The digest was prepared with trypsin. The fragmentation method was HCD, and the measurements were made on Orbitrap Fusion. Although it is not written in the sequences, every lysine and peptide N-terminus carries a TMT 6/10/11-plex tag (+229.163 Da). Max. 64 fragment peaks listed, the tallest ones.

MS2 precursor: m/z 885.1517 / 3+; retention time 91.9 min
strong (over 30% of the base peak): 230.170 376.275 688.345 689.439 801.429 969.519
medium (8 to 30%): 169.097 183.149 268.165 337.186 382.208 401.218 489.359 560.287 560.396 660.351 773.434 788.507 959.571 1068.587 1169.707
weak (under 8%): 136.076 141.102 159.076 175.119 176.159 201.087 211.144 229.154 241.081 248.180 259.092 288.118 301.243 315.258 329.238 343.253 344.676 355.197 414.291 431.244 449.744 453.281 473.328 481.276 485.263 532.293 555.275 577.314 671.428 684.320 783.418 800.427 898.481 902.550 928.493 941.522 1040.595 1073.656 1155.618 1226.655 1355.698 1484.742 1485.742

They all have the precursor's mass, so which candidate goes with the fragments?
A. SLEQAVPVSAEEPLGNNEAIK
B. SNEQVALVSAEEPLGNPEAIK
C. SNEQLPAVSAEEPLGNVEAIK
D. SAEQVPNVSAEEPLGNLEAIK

The peptide is SNEQLPAVSAEEPLGNVEAIK (C).

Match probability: 99%
Ions assigned: 141.102 (PA-CO internal); 159.076 (SA internal); 169.097 (PA internal); 183.149 (LP-CO internal); 201.087 (AE internal); 211.144 (LP internal); 230.170 (cleaved tag); 241.081 (EE-H2O internal); 259.092 (EE internal); 268.165 (PAV internal); 288.118 (SAE internal); 355.197 (PAVS internal); 376.275 (y_1); 382.208 (PLGN internal); 431.244 (b_2); 481.276 (PLGNV internal); 489.359 (y_2); 532.293 (a_3); 555.275 (PAVSAE internal); 560.287 (b_3); 560.396 (y_3); 660.351 (a_4); 671.428 (y_4-H2O); 688.345 (b_4); 689.439 (y_4); 773.434 (a_5); 783.418 (b_5-H2O); 788.507 (y_5); 801.429 (b_5); 898.481 (b_6); 902.550 (y_6); 941.522 (a_7); 959.571 (y_7); 969.519 (b_7); 1040.595 (a_8); 1068.587 (b_8); 1155.618 (b_9); 1169.707 (y_9); 1226.655 (b_10); 1355.698 (b_11); 1484.742 (b_12); 1485.742 (b_12 iso1)